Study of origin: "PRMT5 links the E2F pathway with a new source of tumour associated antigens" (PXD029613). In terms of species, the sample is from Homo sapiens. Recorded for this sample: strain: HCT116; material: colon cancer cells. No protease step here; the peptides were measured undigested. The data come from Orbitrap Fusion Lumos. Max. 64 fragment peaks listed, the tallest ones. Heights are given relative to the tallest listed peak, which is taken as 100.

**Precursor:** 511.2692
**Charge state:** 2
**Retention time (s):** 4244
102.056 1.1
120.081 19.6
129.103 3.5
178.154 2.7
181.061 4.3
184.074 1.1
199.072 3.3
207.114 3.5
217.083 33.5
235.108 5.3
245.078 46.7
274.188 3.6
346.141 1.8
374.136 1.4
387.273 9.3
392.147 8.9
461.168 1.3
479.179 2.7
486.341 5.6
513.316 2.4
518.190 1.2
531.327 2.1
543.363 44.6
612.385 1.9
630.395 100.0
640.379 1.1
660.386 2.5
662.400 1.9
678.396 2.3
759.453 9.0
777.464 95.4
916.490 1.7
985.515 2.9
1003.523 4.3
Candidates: {"DEFSGVLRV": 0.99}
Mods: none | Mass error: -0.2 ppm | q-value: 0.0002 | From protein: Sacsin (SACS, Q9NZJ4) | Location: 2086-2094 | Protein's organism: Homo sapiens | Residues whose order the peaks leave open: D1-E2, R8-V9
Interpreted peaks: immonium E at 102.056; immonium F at 120.081; int. FS-CO at 207.114; a2 at 217.083; int. FS at 235.108; b2 at 245.078; y2 at 274.188; b3-H2O at 374.136; y3 at 387.273; b3 at 392.147; b4-H2O at 461.168; b4 at 479.179; y4 at 486.341; b5-H2O at 518.190; y5 at 543.363; y6-H2O at 612.385; y6 at 630.395; y7-H2O at 759.453; y7 at 777.464